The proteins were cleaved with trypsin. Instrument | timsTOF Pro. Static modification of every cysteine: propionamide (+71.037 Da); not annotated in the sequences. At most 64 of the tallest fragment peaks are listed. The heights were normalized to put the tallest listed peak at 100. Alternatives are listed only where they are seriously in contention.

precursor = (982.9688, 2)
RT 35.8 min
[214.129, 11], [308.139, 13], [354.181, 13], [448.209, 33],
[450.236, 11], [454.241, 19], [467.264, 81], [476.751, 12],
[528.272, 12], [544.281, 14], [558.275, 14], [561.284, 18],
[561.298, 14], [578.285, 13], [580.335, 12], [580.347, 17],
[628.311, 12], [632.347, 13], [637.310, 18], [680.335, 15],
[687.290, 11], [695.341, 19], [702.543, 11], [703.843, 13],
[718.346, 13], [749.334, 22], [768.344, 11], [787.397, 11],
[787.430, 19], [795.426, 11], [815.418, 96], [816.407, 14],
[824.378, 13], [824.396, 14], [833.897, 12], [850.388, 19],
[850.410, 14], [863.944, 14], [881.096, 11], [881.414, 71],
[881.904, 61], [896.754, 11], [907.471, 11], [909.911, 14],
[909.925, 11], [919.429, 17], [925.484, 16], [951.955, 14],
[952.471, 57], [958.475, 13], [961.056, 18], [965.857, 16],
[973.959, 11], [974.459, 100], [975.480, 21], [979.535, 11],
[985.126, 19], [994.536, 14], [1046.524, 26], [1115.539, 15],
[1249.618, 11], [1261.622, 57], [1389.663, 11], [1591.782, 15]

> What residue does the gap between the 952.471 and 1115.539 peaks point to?
The interval measures 163.068 and matches tyrosine (Y), residue mass 163.063.

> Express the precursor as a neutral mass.
Applying (m/z − 1.00728) × 2 yields 1963.923 Da.

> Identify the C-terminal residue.
Lysine, i.e. K.

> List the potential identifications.
RGQTCVVHYTGMLEDGK, 99%

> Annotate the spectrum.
{"y4": 448.209, "y5": 561.284, "y8": 850.388, "b2": 214.129, "b7": 815.418, "b8": 952.471, "b8^2": 476.751, "b9": 1115.539, "b9^2": 558.275, "b11^2": 637.310, "b15^2": 881.414, "b16^2": 909.911, "b11-H2O^2": 628.311, "p-H2O^2": 973.959, "p-NH3^2": 974.459}